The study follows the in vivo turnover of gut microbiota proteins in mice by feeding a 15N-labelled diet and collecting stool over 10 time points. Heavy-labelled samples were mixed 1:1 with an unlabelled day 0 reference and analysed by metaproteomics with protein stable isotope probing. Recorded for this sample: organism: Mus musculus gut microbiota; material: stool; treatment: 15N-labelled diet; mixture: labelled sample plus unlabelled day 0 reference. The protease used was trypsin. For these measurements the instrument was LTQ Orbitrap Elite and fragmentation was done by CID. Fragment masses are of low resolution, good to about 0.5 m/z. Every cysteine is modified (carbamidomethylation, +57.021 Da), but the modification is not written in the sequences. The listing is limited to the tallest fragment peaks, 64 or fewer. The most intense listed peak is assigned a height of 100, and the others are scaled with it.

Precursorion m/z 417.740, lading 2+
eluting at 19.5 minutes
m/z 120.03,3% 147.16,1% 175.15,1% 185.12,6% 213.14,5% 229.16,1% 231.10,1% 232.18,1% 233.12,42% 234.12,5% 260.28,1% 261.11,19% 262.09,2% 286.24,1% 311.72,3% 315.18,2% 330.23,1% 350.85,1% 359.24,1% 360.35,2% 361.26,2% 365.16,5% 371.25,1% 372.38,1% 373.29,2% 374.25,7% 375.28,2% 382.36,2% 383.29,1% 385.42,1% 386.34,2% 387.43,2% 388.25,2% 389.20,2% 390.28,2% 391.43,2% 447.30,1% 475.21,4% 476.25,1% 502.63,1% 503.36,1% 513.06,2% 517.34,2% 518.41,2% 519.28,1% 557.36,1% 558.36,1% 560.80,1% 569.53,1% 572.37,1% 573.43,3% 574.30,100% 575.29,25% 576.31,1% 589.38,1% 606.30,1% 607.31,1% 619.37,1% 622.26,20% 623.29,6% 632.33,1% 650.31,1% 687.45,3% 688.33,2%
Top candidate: LFGEQLK [80%]; or other [20%]
Measured neutral mass: 833.465 Da
Assigned peaks: 574.30 is y5, 233.12 is a2, 575.29 is b5, 261.11 is b2, 120.03 is imm F, 576.31 is b5 isotope